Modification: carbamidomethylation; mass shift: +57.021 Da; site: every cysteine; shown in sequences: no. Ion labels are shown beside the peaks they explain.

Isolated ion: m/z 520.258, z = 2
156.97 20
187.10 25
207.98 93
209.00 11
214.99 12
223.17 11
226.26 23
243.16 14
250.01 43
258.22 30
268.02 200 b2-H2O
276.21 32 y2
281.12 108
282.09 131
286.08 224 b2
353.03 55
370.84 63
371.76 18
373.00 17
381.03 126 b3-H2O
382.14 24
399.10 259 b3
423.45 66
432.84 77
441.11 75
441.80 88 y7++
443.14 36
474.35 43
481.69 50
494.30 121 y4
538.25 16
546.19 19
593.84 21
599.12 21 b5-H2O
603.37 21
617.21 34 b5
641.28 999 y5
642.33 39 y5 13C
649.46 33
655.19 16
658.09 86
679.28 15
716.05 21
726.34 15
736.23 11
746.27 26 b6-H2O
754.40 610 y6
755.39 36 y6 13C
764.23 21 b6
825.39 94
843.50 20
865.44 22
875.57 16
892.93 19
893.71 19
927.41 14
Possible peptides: {"(ac)-DQIFAFEK": "likely, 75%"}

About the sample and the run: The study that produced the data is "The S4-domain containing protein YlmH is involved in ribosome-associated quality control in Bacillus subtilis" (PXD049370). Taxon: Bacillus subtilis subsp. subtilis str. 168. Proteins were digested with trypsin. The instrument in this experiment was Q Exactive Plus. Fragments were measured at unit resolution, so match them within 0.5 m/z.